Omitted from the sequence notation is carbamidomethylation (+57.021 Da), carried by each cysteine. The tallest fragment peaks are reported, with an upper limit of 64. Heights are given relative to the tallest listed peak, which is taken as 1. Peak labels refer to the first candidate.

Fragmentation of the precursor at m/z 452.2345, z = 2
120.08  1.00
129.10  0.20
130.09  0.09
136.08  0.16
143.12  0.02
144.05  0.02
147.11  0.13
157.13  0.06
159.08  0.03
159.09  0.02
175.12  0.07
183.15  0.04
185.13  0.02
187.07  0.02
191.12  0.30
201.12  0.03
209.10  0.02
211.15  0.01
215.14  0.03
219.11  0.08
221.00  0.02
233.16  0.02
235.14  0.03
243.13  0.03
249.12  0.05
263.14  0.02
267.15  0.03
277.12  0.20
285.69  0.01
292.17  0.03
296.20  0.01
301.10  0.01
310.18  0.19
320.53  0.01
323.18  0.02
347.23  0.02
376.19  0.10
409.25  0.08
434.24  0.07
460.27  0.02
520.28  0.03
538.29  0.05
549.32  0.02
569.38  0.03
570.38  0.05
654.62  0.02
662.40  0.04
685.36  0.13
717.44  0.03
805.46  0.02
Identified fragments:
- 147.11: y1
- 310.18: y2
- 409.25: y3
- 538.29: y4
- 685.36: y5
- 219.11: b2
- 129.10: y1-H2O
- 130.09: y1-NH3
- 292.17: y2-H2O
- 520.28: y4-H2O
- 191.12: a2
- 235.14: int. VY-CO
- 249.12: int. FE-CO
- 263.14: int. VY
- 277.12: int. FE
- 376.19: int. FEV
- 120.08: imm(F)
- 136.08: imm(Y)
Possible peptides:
  AFFEVYK (confidence 0.98)
Modified residues: none; Share of listed intensity explained: 77%; Backbone bonds with an ion: 5 of 6; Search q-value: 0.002; Observed mass: 902.454 Da

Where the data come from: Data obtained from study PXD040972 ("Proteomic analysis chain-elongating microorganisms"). Sample conditions: organism: Clostridium kluyveri-dominated enrichment culture; material: cell pellet; medium: mineral medium. The proteins underwent trypsin digestion. Spectra were acquired by HCD fragmentation; the instrument was Q Exactive.